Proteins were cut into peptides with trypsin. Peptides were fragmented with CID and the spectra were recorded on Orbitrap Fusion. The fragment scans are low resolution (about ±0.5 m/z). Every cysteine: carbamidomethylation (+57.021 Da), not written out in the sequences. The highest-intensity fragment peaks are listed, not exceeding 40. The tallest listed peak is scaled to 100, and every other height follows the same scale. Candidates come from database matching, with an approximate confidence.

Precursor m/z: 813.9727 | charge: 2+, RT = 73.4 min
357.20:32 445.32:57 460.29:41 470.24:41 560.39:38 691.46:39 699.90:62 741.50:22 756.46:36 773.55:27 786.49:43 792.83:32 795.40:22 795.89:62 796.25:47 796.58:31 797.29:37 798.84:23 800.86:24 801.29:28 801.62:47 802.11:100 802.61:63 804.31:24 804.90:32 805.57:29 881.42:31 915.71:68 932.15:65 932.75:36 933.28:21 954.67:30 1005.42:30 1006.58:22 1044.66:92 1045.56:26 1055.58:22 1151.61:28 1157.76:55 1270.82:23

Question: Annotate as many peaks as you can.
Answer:
1044.66 y(9)
915.71 y(8)
699.90 y(12)++
445.32 y(4)
1157.76 y(10)
786.49 y(7)
470.24 b(4)
560.39 y(5)
756.46 y(13)++
357.20 b(3)
804.90 precursor-H2O++
954.67 b(8)
1045.56 y(9) isotope
1270.82 y(11)

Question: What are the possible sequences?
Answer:
#1 DLQLLEEIIDKGLK [firm]